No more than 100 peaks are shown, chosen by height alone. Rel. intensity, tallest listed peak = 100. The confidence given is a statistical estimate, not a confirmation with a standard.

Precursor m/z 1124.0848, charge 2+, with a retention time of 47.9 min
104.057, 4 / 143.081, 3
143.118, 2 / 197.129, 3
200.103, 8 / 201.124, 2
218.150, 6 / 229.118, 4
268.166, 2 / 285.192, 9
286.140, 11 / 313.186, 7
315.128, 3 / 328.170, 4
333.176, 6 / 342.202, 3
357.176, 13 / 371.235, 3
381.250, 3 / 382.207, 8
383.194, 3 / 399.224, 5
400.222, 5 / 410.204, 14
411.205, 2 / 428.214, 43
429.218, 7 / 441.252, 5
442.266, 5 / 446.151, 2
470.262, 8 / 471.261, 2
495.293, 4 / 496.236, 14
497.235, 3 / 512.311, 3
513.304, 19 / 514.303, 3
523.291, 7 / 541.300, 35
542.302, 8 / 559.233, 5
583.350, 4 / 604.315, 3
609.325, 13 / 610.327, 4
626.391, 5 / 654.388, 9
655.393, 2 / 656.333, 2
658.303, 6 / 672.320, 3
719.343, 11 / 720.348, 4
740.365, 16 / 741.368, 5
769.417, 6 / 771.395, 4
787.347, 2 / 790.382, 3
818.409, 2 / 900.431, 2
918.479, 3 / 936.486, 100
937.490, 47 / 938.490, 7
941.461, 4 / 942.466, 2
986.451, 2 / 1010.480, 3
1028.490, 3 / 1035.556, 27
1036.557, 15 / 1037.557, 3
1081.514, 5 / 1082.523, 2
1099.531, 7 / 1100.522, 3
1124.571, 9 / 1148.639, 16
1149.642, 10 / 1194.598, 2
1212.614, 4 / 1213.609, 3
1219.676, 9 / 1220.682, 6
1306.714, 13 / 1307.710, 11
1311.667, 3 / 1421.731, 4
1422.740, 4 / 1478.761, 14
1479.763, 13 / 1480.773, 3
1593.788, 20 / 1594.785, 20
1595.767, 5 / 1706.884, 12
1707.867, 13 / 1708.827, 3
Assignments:
b2	143.081
int VP	197.129
b3	200.103
y2-NH3	201.124
y2	218.150
int LD	229.118
a4	285.192
int GLD	286.140
b4	313.186
int PVM	328.170
y3	333.176
int LDI	342.202
int AGLD	357.176
int AIVP	381.250
int GLDI	399.224
a5	400.222
b5-H2O	410.204
b5-H2O isotope	411.205
b5	428.214
b5 isotope	429.218
int PVML	441.252
y4	496.236
y4 isotope	497.235
a6	513.304
a6 isotope	514.303
b6-H2O	523.291
b6	541.300
b6 isotope	542.302
int PVMLY	604.315
y5	609.325
y5 isotope	610.327
a7	626.391
b7	654.388
b7 isotope	655.393
int PVMLYD	719.343
int PVMLYD isotope	720.348
y6	740.365
y6 isotope	741.368
b8	769.417
y8-H2O	918.479
y8	936.486
y8 isotope	937.490
y8 2nd isotope	938.490
b10	941.461
b10 isotope	942.466
b11-H2O	1010.480
b11	1028.490
y9	1035.556
y9 isotope	1036.557
y9 2nd isotope	1037.557
b12-H2O	1081.514
b12-H2O isotope	1082.523
b12	1099.531
y10	1148.639
y10 isotope	1149.642
b13-H2O	1194.598
b13	1212.614
b13 isotope	1213.609
y11	1219.676
y11 isotope	1220.682
y12	1306.714
y12 isotope	1307.710
b14	1311.667
y13	1421.731
y13 isotope	1422.740
y14	1478.761
y14 isotope	1479.763
y14 2nd isotope	1480.773
y15	1593.788
y15 isotope	1594.785
y16	1706.884
Sequence: AAGLDIIDGDSAIVPVMLYDAK (99%)
Modifications: none; Molecular formula: C100H163N23O33S; Mass error: +2.1 ppm; Bond coverage: 18 of 21; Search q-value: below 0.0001; Order not shown by the fragments: P15-V16, A21-K22

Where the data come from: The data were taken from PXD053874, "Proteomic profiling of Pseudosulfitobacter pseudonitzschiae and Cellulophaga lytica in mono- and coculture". The study covers Cellulophaga lytica and Pseudosulfitobacter pseudonitzschiae. Sample conditions: material: cells from agar colonies; medium: RMAR agar (1.2% agar). For digestion, trypsin was used. The fragmentation method was HCD, and the measurements were made on Orbitrap Exploris 480.